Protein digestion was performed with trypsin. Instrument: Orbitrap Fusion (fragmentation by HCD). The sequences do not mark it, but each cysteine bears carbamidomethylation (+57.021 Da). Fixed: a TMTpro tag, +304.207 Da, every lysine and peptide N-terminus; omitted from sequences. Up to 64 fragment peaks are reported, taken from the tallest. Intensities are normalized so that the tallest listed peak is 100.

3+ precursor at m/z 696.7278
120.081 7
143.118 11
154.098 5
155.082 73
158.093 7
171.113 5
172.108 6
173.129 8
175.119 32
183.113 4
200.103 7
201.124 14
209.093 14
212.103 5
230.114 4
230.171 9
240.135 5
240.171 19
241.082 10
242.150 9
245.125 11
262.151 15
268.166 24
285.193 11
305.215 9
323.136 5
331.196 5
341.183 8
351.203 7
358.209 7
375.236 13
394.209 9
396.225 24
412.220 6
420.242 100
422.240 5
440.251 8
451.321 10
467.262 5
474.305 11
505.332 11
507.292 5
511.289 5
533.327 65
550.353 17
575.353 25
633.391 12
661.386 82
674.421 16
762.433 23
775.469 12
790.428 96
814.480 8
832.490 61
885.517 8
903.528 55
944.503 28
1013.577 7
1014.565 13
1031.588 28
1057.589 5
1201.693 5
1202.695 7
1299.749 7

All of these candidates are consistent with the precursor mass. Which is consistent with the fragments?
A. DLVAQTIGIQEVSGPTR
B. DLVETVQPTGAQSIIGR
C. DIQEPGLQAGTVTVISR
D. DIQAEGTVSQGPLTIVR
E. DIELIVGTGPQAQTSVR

C fits best.

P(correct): 99%
Peak identities:
ion	m/z
GL-CO internal	143.118
PG internal	155.082
y1-NH3	158.093
GL internal	171.113
QA-CO internal	172.108
TV-CO internal	173.129
y1	175.119
TV-H2O internal	183.113
QA internal	200.103
TV internal	201.124
AGT-H2O internal	212.103
AGT internal	230.114
IQ internal	242.150
y2-NH3	245.125
y2	262.151
PGL internal	268.166
whole tag	305.215
y3-NH3	358.209
y3	375.236
PGLQ internal	396.225
b1	420.242
PGLQA internal	467.262
y4	474.305
a2	505.332
y10-H2O++	507.292
b2	533.327
y5	575.353
a3	633.391
b3	661.386
y6	674.421
a4	762.433
y7	775.469
b4	790.428
y8-H2O	814.480
y8	832.490
y9-H2O	885.517
y9	903.528
b6	944.503
y10-H2O	1013.577
y10-NH3	1014.565
y10	1031.588
b7	1057.589
y12	1201.693
y12 iso1	1202.695